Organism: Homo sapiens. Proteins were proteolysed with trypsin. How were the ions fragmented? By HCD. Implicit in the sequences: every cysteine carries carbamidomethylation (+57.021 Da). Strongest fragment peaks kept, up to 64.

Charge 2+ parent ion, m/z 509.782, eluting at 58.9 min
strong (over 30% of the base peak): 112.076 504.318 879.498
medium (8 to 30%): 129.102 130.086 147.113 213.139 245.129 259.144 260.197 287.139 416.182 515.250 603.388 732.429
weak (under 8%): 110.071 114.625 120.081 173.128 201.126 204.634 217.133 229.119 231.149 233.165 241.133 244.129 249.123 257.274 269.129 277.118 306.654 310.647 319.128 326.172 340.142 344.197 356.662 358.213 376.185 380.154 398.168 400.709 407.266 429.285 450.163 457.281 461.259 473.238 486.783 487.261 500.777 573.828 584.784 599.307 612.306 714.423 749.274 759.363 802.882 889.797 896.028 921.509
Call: [Acetyl]-PFEVPFLK
Estimated probability: 99%
Mods: acetylation on the N-terminus
Elemental formula: C52H75N9O12
Calculated monoisotopic mass: 1017.5535 Da
Bonds covered: 7 of 7
Protein match: ADP-sugar pyrophosphatase (NUDT5, Q9UKK9)
Location: 211-218
Protein's organism: Homo sapiens
Neutral mass: 1017.549 Da
Assignments: 112.076 a1, 120.081 Imm-F, 129.102 y1-H2O, 130.086 y1-NH3, 147.113 y1, 217.133 int PF-CO, 229.119 int EV, 245.129 int PF, 249.123 int FE-CO, 259.144 a2, 260.197 y2, 269.129 b2-H2O, 277.118 int FE, 287.139 b2, 326.172 int EVP, 344.197 int VPF, 358.213 int PFL, 376.185 int FEV, 398.168 b3-H2O, 407.266 y3, 416.182 b3, 457.281 int VPFL, 473.238 int FEVP, 500.777 parent-H2O++, 504.318 y4, 515.250 b4, 603.388 y5, 612.306 b5, 714.423 y6-H2O, 732.429 y6, 879.498 y7